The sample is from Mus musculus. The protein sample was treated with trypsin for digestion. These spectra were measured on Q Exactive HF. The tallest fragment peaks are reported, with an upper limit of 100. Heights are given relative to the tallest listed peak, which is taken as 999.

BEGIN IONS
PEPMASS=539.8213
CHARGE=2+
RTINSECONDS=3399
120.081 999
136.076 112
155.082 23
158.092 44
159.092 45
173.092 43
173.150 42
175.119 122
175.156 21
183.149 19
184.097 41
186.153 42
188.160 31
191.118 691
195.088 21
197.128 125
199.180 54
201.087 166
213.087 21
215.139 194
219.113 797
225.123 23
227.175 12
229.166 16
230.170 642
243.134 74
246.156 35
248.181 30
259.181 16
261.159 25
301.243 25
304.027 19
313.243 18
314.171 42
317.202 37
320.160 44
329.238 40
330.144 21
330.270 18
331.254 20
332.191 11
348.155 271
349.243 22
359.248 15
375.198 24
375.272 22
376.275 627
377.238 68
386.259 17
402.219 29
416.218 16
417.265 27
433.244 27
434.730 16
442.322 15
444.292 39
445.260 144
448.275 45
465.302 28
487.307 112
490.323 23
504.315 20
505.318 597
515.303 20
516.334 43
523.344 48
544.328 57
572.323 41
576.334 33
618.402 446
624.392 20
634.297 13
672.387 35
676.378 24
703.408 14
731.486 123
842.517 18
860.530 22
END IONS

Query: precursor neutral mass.
It is 1077.628 Da, since (m/z − 1.00728) × 2 gives that value.

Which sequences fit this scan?
#1 FAEIIEK(+229.16) (confident, 98%)

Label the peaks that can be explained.
* 120.081 = immonium F
* 173.092 = int(AE-CO)
* 191.118 = a_2
* 199.180 = int(II-CO)
* 201.087 = int(AE)
* 215.139 = int(EI-CO)
* 219.113 = b_2
* 225.123 = int(EI-H2O)
* 227.175 = int(II)
* 230.170 = cleaved tag
* 243.134 = int(EI)
* 314.171 = int(AEI)
* 320.160 = a_3
* 330.144 = b_3-H2O
* 348.155 = b_3
* 359.248 = y_1-NH3
* 376.275 = y_1
* 487.307 = y_2-H2O
* 505.318 = y_2
* 618.402 = y_3
* 731.486 = y_4
* 842.517 = y_5-H2O
* 860.530 = y_5

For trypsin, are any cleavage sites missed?
There are none.

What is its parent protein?
Cytosol aminopeptidase (Lap3, Q9CPY7), residues 215 to 221.